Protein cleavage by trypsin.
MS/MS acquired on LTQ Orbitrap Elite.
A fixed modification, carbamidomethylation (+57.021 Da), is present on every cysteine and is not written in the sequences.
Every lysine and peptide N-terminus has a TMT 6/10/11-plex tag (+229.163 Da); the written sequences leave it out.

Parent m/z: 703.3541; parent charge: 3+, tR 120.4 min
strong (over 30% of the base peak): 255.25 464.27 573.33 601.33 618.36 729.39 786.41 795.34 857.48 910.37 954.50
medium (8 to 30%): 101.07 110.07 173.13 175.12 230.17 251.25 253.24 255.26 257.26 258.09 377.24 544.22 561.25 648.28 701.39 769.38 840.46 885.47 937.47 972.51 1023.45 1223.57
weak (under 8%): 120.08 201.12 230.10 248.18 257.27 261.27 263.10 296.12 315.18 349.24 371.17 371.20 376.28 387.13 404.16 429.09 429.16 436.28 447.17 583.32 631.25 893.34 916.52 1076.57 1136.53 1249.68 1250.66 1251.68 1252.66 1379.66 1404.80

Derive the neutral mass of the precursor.
2107.040 Da, found by subtracting 1.00728 from the m/z and multiplying the difference by 3.

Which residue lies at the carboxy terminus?
R, that is, arginine.

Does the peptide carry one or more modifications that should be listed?
Modifications to report: none.

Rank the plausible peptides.
FSHQGVSLIDFSPCER
Chance of being right: 99%

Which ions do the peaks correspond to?
immonium Q at 101.07, immonium H at 110.07, immonium F at 120.08, SL-CO internal at 173.13, y1 at 175.12, SL internal at 201.12, PC-CO internal at 230.10, tag ion at 230.17, PC internal at 258.09, DF internal at 263.10, a1 at 349.24, b1 at 377.24, PCE internal at 387.13, a2 at 436.28, y3-NH3 at 447.17, b2 at 464.27, y4-NH3 at 544.22, y4 at 561.25, a3 at 573.33, b3-H2O at 583.32, b3 at 601.33, y5-NH3 at 631.25, y5 at 648.28, a4 at 701.39, b4 at 729.39, b5-NH3 at 769.38, b5 at 786.41, y6 at 795.34, a6 at 857.48, b6 at 885.47, y7-NH3 at 893.34, y7 at 910.37, b7-H2O at 954.50, b7 at 972.51, y8 at 1023.45, y9 at 1136.53, y10 at 1223.57, y12 at 1379.66

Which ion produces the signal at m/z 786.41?
Assignment for m/z 786.41: b5, i.e. the first 5 residues (FSHQG), charge 1+.

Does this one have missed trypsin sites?
No site was missed.